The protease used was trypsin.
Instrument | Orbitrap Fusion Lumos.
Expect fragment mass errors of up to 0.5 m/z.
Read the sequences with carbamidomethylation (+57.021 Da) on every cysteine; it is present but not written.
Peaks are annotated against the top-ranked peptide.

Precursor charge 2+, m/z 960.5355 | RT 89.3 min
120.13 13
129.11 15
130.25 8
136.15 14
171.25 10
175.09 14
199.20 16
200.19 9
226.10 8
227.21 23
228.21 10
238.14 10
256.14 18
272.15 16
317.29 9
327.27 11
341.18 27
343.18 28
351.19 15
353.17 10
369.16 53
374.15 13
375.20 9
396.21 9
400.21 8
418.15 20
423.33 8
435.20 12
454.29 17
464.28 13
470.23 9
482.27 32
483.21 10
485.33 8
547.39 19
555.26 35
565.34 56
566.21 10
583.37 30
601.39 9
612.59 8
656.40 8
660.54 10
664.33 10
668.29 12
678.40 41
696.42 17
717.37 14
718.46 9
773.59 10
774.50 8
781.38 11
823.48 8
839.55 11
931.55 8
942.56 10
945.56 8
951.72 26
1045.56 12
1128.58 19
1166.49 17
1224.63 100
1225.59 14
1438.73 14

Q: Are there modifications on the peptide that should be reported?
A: No, none.

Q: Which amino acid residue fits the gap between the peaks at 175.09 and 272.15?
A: The distance between the peaks is 97.06, which fits the residue mass of proline (P), 97.05.

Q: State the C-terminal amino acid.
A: R, that is, arginine.

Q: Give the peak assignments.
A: 175.09 y1, 238.14 b3-H2O, 256.14 b3, 272.15 y2, 341.18 a4, 343.18 y3, 351.19 b4-H2O, 369.16 b4, 454.29 a5, 464.28 b5-H2O, 482.27 b5, 483.21 b5 M+1, 555.26 y5, 565.34 b6-H2O, 566.21 b6-H2O M+1, 583.37 b6, 668.29 y6, 678.40 b7-H2O, 696.42 b7, 781.38 y7, 951.72 precursor-H2O^2+, 1224.63 y11, 1225.59 y11 M+1, 1438.73 y13

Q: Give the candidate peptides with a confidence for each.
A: PGTLITIPSQMLLPDAPR (confident)

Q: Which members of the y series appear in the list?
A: y1, y2, y3, y5, y6, y7, y11 and y13.

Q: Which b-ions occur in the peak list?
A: b3, b4, b5, b6 and b7.